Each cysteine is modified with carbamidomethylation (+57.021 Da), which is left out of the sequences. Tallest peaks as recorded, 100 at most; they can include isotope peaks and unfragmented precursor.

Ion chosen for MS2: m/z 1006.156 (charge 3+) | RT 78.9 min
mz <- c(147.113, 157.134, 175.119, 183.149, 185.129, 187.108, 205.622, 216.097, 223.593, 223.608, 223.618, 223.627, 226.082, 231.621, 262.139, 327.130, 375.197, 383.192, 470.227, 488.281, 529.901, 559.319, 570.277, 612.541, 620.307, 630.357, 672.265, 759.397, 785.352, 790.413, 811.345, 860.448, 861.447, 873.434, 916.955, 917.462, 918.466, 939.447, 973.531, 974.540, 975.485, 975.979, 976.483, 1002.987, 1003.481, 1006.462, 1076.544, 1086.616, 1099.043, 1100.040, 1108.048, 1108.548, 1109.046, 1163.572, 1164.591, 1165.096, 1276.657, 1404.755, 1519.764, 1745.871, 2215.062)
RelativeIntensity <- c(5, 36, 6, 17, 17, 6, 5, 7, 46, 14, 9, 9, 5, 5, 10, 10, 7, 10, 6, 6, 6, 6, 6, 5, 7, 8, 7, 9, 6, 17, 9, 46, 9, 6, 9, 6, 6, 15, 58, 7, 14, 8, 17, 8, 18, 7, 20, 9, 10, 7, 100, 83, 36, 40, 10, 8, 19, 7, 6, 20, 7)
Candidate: ALENTCIPIGDSPEDKLSTGQGLMQVDK, 0.99
Matched intensity: 59% | Bonds covered: 15 of 27 | Protein match: Tripeptidyl-peptidase 2 (KK1_007482, A0A151U676) | Taxon: Cajanus cajan | Observed mass: 3015.446 Da | Order not shown by the fragments: A1-L2, E3-C6, P8-I9, G10-D11, P13-D15, G20-Q21, G22-L23, M24-V26
Matched peaks: y1 (147.113) | a2 (157.134) | b2 (185.129) | NT internal (216.097) | y2 (262.139) | PIGD internal (383.192) | PEDK internal (470.227) | y5 (620.307) | b6-NH3 (672.265) | b7-NH3 (785.352) | y7 (790.413) | y16++ (873.434) | y17++ (916.955) | y17++ 13C (917.462) | y9 (975.485) | y9 13C (976.483) | y19++ (1002.987) | y19++ 13C (1003.481) | y10 (1076.544) | y21-H2O++ (1099.043) | y21++ (1108.048) | y21++ 13C (1108.548) | y21++ 13C2 (1109.046) | y11 (1163.572) | y22++ (1164.591) | y22++ 13C (1165.096) | y12 (1276.657) | y13 (1404.755) | y16 (1745.871)

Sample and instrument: Derived from Cajanus cajan. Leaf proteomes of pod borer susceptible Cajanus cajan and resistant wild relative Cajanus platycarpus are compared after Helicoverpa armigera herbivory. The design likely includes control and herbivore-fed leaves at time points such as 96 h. Sample details: material: leaf. enzyme=trypsin. Run on Q Exactive HF.